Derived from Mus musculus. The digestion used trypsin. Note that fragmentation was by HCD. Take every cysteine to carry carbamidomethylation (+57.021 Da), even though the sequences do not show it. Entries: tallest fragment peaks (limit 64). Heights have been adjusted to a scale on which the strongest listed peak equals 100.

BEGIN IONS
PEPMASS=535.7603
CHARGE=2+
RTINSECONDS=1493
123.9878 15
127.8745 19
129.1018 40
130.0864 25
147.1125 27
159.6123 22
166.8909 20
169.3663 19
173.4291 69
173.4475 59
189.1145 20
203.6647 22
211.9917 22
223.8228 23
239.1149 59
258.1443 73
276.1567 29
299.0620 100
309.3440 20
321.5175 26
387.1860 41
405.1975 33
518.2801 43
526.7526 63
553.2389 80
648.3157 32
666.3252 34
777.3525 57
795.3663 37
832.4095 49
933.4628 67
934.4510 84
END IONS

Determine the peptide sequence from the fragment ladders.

The precursor ion (m/z 535.7603, charge 2+) has a neutral mass of 1069.506 Da.

Series: y; read from: C-terminus; start: water plus a proton (19.018):
y1 147.1125: +128.0947 = K
y2 276.1567: +129.0442 = E
y3 405.1975: +129.0408 = E
y4 518.2801: +113.0826 = L/I
y? 832.4095: +314.1294 = a gap, perhaps Q + W
y? 933.4628: +101.0533 = T
Interval from the last y ion to the full peptide (MH+): 137.05 = H

Reading from the N-terminal end, the b series starts at a proton (1.007):
b2 239.1149: +238.1076 = a gap, perhaps H + T
b? 553.2389: +314.1240 = a gap, perhaps Q + W
b? 666.3252: +113.0863 = L/I
b? 795.3663: +129.0411 = E
MH+ minus water minus the last b ion: 257.14 = a gap, perhaps E + K, or R + T

These steps get as far as HT<314.1240>LEEK, leaving the gaps open. Each L may be isoleucine.

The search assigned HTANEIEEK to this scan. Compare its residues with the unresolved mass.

ANE weighs 314.123, for the gap of 314.1240.
Its calculated mass is 1069.504 Da, and the precursor gives 1069.506.

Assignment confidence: secure
Peak annotations:
mz,ion
147.1125,y1 +K
276.1567,y2 +E
405.1975,y3 +E
518.2801,y4 +I
832.4095,y7 +ANE
933.4628,y8 +T
239.1149,b2 +HT
553.2389,b5 +ANE
666.3252,b6 +I
795.3663,b7 +E
129.1018,y1-H2O
130.0864,y1-NH3
258.1443,y2-H2O
387.1860,y3-H2O
648.3157,b6-H2O
777.3525,b7-H2O
526.7526,p-H2O 2+